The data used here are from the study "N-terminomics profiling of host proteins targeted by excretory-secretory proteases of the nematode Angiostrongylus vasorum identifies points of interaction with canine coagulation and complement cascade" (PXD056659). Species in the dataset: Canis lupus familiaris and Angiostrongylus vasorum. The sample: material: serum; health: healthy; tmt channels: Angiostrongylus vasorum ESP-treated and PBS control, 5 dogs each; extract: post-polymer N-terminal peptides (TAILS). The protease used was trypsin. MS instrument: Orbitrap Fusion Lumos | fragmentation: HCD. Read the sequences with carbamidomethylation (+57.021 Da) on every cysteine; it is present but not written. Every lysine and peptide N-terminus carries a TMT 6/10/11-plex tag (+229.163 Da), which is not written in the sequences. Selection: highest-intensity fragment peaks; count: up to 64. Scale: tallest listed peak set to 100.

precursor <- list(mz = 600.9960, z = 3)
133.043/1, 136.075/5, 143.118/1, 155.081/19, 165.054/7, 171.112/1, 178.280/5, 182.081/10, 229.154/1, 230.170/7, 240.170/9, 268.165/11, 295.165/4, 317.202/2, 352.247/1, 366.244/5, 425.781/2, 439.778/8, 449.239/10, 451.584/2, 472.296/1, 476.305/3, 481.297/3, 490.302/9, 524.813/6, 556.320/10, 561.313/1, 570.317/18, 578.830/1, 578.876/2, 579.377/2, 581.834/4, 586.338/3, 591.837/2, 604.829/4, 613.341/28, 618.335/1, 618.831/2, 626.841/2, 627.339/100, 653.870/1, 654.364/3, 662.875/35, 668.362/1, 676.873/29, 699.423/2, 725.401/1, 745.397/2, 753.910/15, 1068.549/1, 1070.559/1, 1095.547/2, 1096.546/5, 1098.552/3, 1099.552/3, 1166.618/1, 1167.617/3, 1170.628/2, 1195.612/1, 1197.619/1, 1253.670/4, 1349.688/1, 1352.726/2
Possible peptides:
#1 SGKFTCNVPGIY 0.99
Formula: C76[13C]8H131N17[15N]2O22S
Calculated mass: 1799.9646 Da
Error: +0.9 ppm
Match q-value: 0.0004
Precursor neutral mass: 1799.966 Da
Specificity: one end was not made by the enzyme
Order not shown by the fragments: G2-K3
Fragment ions:
133.043/1 (imm C(cam)), 136.075/5 (imm Y), 143.118/1 (internal GI-CO), 155.081/19 (internal PG), 165.054/7 (n/a), 171.112/1 (internal GI), 178.280/5 (n/a), 182.081/10 (y1), 229.154/1 (n/a), 230.170/7 (intact tag), 240.170/9 (n/a), 268.165/11 (internal PGI), 295.165/4 (y2), 317.202/2 (b1), 352.247/1 (n/a), 366.244/5 (b3^2), 425.781/2 (n/a), 439.778/8 (b4^2), 449.239/10 (y4), 451.584/2 (n/a), 472.296/1 (n/a), 476.305/3 (n/a), 481.297/3 (b5-H2O^2), 490.302/9 (b5^2), 524.813/6 (n/a), 556.320/10 (n/a), 561.313/1 (b6-H2O^2), 570.317/18 (b6^2), 578.830/1 (n/a), 578.876/2 (n/a), 579.377/2 (n/a), 581.834/4 (n/a), 586.338/3 (n/a), 591.837/2 (n/a), 604.829/4 (n/a), 613.341/28 (n/a), 618.335/1 (b7-H2O^2), 618.831/2 (b7-NH3^2), 626.841/2 (n/a), 627.339/100 (b7^2), 653.870/1 (n/a), 654.364/3 (n/a), 662.875/35 (n/a), 668.362/1 (b8-NH3^2), 676.873/29 (b8^2), 699.423/2 (n/a), 725.401/1 (b9^2), 745.397/2 (b10-NH3^2), 753.910/15 (b10^2), 1068.549/1 (n/a), 1070.559/1 (n/a), 1095.547/2 (n/a), 1096.546/5 (n/a), 1098.552/3 (n/a), 1099.552/3 (n/a), 1166.618/1 (n/a), 1167.617/3 (n/a), 1170.628/2 (n/a), 1195.612/1 (n/a), 1197.619/1 (n/a), 1253.670/4 (b7), 1349.688/1 (n/a), 1352.726/2 (n/a)